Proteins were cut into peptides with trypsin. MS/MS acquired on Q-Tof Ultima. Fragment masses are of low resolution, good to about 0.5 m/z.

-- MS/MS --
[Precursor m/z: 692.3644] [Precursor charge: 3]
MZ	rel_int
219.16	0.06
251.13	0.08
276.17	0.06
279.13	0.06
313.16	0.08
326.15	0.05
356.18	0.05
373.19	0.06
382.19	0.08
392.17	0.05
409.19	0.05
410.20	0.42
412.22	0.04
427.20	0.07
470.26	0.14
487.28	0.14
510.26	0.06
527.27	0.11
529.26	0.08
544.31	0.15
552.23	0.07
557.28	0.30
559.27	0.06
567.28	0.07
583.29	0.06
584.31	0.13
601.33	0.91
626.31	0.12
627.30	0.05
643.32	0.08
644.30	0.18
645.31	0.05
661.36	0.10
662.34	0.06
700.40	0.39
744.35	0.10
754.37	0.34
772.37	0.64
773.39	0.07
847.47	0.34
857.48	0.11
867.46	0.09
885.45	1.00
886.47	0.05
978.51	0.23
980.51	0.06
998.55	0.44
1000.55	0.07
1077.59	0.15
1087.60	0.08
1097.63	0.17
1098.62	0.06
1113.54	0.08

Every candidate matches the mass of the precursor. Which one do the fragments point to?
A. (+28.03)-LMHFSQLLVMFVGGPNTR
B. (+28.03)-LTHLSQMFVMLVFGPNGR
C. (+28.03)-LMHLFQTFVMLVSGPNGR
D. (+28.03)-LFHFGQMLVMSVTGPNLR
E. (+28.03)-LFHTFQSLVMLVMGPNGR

Answer: A
Tally of matched b and y ions: 16 for A, 1 for B, 2 for C, 2 for D and 3 for E.

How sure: probable
Peak annotations: y(2) = 276.17; b(4)(2+) = 279.13; y(3)-NH3 = 373.19; a(3) = 382.19; b(3)-H2O = 392.17; b(3) = 410.20; y(4)-NH3 = 470.26; y(4) = 487.28; y(5)-NH3 = 527.27; a(4) = 529.26; y(5) = 544.31; b(4) = 557.28; y(6)-H2O = 583.29; y(6)-NH3 = 584.31; y(6) = 601.33; b(5)-H2O = 626.31; b(5)-H2O M+1 = 627.30; y(12)-H2O(2+) = 643.32; b(5) = 644.30; b(5) M+1 = 645.31; y(7) = 700.40; a(6) = 744.35; b(6)-H2O = 754.37; b(6) = 772.37; b(6) M+1 = 773.39; y(8) = 847.47; a(7) = 857.48; b(7)-H2O = 867.46; b(7) = 885.45; b(7) M+1 = 886.47; y(9) = 978.51; b(8)-H2O = 980.51; b(8) = 998.55; y(10) = 1077.59; b(9) = 1097.63; b(9) M+1 = 1098.62